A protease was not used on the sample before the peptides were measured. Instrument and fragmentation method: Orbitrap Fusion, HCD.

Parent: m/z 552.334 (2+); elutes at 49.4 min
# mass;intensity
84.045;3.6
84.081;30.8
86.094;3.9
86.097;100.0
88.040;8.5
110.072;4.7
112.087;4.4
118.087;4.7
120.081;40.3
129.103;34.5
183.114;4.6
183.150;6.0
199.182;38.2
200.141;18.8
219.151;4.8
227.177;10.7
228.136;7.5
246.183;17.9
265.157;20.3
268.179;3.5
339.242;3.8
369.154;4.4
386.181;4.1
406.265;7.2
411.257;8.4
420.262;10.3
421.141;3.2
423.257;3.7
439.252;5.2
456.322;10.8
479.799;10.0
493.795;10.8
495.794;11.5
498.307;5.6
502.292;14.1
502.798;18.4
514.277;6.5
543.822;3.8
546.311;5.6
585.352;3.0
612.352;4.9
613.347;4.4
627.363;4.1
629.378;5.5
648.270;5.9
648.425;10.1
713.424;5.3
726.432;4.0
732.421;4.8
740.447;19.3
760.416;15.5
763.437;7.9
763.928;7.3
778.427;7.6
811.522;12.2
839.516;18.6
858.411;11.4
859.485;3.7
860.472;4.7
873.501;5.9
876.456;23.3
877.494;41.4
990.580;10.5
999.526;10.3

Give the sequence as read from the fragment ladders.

Precursor m/z = 552.334, charge = 2+, neutral mass = 1102.653 Da.

y ladder, read from the C-terminal end, beginning with water plus a proton (19.018):
y1 118.087: +99.069 = V
y2 265.157: +147.070 = F
y ion 648.425: +383.268 = an open gap
y ion 877.494: +229.069 = a gap that fits D + N (order open)
y ion 990.580: +113.086 = L/I
Whole peptide (MH+) minus the last y ion: 113.08 = L/I

b series from the N-terminal end, starting value H+ (1.007):
b2 227.177: +226.170 = possibly L/I + L/I
b ion 612.352: +385.175 = an open gap
b ion 740.447: +128.095 = K
b ion 839.516: +99.069 = V
Remainder from the last b ion to MH+ minus water: 246.13 = a gap that fits F + V (order open)

The complement of y 648.425 lies 156.11 from b 612.352: R

These steps get as far as LL[gap 229.069]RKVFV, leaving the gaps open. Mass does not tell L from I, so L stands for either.

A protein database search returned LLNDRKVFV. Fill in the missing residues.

ND weighs 229.070, for the gap of 229.069.
Total: 1102.650 Da calculated, 1102.653 Da from the precursor.

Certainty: 0.99
Labelled peaks: 84.08 Imm-K-NH3, 86.10 Imm-L/I, 88.04 Imm-D, 112.09 Imm-R-NH3, 118.09 y1, 120.08 Imm-F, 199.18 a2, 200.14 LN-CO internal, 227.18 b2, 228.14 LN internal, 265.16 y2, 386.18 NDR internal, 411.26 b7-H2O++, 420.26 b7++, 439.25 y7++, 493.80 b8++, 495.79 y8++, 514.28 NDRK internal, 543.82 parent-NH3++, 612.35 b5, 648.43 y5, 740.45 b6, 811.52 a7, 839.52 b7, 859.49 y7-H2O, 860.47 y7-NH3, 877.49 y7, 990.58 y8